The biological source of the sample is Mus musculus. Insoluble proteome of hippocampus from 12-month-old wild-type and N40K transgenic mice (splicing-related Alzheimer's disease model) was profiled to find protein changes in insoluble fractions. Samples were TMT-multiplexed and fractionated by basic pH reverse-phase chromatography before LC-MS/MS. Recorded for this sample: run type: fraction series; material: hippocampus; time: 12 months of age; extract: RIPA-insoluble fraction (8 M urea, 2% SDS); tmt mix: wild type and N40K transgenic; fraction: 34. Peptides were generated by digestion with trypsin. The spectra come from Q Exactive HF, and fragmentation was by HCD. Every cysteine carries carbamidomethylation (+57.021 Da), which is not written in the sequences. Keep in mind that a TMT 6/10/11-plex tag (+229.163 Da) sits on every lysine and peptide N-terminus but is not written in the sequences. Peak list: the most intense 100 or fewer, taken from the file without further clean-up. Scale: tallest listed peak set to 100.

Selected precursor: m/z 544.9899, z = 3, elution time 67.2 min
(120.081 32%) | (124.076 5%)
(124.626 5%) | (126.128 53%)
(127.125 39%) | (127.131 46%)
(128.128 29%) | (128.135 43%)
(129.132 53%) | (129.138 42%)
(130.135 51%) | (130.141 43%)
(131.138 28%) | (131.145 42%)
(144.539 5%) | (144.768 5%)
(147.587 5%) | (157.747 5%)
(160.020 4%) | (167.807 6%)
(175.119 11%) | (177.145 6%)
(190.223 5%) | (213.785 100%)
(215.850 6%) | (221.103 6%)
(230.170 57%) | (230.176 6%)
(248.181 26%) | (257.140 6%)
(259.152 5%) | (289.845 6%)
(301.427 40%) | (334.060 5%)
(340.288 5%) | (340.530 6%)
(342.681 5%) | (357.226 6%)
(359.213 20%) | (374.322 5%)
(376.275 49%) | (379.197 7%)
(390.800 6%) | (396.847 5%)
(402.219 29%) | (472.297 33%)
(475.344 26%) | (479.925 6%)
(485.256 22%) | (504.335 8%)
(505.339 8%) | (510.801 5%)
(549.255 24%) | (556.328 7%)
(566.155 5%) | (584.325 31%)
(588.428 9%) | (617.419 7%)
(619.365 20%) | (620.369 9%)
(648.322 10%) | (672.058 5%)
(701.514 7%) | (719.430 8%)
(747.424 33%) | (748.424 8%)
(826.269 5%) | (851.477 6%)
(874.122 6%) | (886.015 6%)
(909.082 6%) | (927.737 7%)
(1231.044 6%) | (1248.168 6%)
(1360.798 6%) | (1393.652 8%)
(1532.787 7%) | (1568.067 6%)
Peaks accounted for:
376.275	y1+ +K
475.344	y2+ +V
588.428	y3+ +L
701.514	y4+ +L
402.219	b2+ +GD
549.255	b3+ +M(+15.99)
648.322	b4+ +V
485.256	b3-CH4SO+
584.325	b4-CH4SO+
120.081	imm F
230.170	intact tag
126.128	reporter ion
127.125	reporter ion
127.131	reporter ion
128.128	reporter ion
128.135	reporter ion
129.132	reporter ion
129.138	reporter ion
130.135	reporter ion
130.141	reporter ion
131.138	reporter ion
131.145	reporter ion
Interpretation: GDM(+15.99)VHFLLVK
Confidence in the match: 0.99
PTMs: oxidation on M3; Molecular formula: C70[13C]8H127N15[15N]2O18S; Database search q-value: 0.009; Protein: Vacuolar protein sorting-associated protein 8 homolog (Vps8, Q0P5W1); Taxon: Mus musculus; Observed mass: 1631.948 Da; Order not shown by the fragments: G1-D2, H5-F6